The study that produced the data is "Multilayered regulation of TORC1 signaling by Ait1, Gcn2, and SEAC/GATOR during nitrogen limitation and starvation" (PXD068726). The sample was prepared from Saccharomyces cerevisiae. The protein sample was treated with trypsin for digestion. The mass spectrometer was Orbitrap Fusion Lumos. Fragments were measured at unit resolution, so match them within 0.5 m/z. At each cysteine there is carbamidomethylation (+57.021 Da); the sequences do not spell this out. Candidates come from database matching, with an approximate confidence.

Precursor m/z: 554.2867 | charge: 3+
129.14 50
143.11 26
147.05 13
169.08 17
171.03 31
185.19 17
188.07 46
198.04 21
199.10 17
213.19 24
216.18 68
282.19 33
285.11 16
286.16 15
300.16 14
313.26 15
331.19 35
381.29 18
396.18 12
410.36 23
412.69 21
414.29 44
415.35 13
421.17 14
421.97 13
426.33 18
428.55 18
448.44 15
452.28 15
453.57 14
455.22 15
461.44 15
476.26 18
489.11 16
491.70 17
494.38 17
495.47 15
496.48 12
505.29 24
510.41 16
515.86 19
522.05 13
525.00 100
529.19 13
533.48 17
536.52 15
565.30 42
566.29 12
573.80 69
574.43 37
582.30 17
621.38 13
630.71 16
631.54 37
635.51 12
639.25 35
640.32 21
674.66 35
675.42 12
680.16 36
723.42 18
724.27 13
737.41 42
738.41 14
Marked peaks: 147.05 (y1), 331.19 (y3), 737.41 (y6), 573.80 (y10²⁺), 631.54 (y11²⁺), 680.16 (y12²⁺), 723.42 (y13²⁺), 216.18 (b2), 129.14 (y1-H2O), 313.26 (y3-H2O), 414.29 (y4-H3PO4), 674.66 (y13-H3PO4²⁺), 285.11 (b3-H2O), 188.07 (a2), 525.00 (y10-H3PO4²⁺ or y9²⁺), 415.35 (y4-H3PO4 13C), 738.41 (y6 13C)
Possible peptides: {"NTSPDPALKPKT[Phospho]PSK": 0.95}
Mods: phosphorylation on T12; Molecular formula: C69H118N19O26P; Monoisotopic mass: 1659.8233 Da; Precursor error: +9.0 ppm; Bond coverage: 7 of 14; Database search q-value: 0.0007; Species: Saccharomyces cerevisiae